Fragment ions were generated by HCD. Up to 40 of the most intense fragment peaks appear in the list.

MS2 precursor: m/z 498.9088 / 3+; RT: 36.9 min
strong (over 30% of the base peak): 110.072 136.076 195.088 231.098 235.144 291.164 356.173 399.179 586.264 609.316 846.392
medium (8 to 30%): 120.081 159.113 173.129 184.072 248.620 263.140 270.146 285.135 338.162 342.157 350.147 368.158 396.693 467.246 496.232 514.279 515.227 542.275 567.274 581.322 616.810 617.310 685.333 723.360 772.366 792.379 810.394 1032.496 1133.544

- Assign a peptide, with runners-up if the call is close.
  GHFGPINSVAFHPD
Confidence: 0.99

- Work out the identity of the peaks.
  586.26 -> y5 | 356.17 -> int. AFH | 609.32 -> b6 | 110.07 -> imm. H | 231.10 -> y2 | 399.18 -> b4 | 195.09 -> b2 | 285.14 -> int. HF | 368.16 -> y3 | 792.38 -> b8-18 | 496.23 -> b5 | 515.23 -> y4 | 810.39 -> b8 | 581.32 -> a6 | 723.36 -> b7 | 772.37 -> y7 | 342.16 -> b3 | 685.33 -> y6 | 396.69 -> b8-18^2+ | 120.08 -> imm. F | 248.62 -> b5^2+ | 350.15 -> y3-18

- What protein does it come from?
  Eukaryotic translation initiation factor 3 subunit I (EIF3I, Q13347), residues 283 to 296.

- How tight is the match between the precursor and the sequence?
  Error -0.4 ppm vs. calculated m/z 498.9090.